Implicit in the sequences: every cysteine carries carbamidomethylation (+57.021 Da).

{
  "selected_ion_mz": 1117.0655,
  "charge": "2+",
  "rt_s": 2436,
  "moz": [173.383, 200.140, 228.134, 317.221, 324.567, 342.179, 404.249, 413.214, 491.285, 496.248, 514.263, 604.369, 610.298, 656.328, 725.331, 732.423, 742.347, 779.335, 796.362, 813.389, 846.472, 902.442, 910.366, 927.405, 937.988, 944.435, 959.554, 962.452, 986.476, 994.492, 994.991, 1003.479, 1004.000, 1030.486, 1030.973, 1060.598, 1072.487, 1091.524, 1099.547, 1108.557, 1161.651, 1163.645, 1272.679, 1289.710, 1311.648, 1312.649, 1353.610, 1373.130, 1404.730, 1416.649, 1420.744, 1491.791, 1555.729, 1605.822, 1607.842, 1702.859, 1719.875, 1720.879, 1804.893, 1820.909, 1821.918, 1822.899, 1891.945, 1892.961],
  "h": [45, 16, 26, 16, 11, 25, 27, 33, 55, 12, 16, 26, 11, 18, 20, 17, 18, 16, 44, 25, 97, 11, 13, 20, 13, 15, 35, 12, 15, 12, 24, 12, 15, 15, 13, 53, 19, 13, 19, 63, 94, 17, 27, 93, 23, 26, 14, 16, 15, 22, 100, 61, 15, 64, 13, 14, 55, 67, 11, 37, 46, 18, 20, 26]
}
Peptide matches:
- NLNATNNAMQTTINQLSSGLK, probability 99%
Molecular formula: C91H157N29O34S; Calculated mass: 2232.1168 Da; Matched intensity: 77%; Backbone bonds with an ion: 17 of 20; Protein match: Flagellin (hag, A0A0D8FYD3); Taxon: Ferrimicrobium acidiphilum; Measured neutral mass: 2232.116 Da; Peptide ends: one end was not made by the enzyme; Residues the ladder does not order: N1-L2, G19-K21
Assignments: y3 at 317.221, y4 at 404.249, y5 at 491.285, y6 at 604.369, y7 at 732.423, y8 at 846.472, y9 at 959.554, y10 at 1060.598, y11 at 1161.651, y12 at 1289.710, y13 at 1420.744, y14 at 1491.791, y15 at 1605.822, y16 at 1719.875, y17 at 1820.909, y18 at 1891.945, b2 at 228.134, b3 at 342.179, b4 at 413.214, b5 at 514.263, b7 at 742.347, b8 at 813.389, b9 at 944.435, b10 at 1072.487, y12-NH3 at 1272.679, y16-NH3 at 1702.859, y17-NH3++ at 902.442, y19-H2O++ at 994.492, y19-NH3++ at 994.991, b5-H2O at 496.248, b6-H2O at 610.298, b7-NH3 at 725.331, b8-NH3 at 796.362, b9-NH3 at 927.405, a2 at 200.140, precursor-NH3++ at 1108.557, y16 isotope at 1720.879, y17 isotope at 1821.918, y18 isotope at 1892.961

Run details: This one is from Ferrimicrobium acidiphilum DSM 19497. Sample details: strain: DSM 19497; material: cells. The peptides result from digestion with trypsin. Note that the data were acquired on Orbitrap Fusion with HCD fragmentation.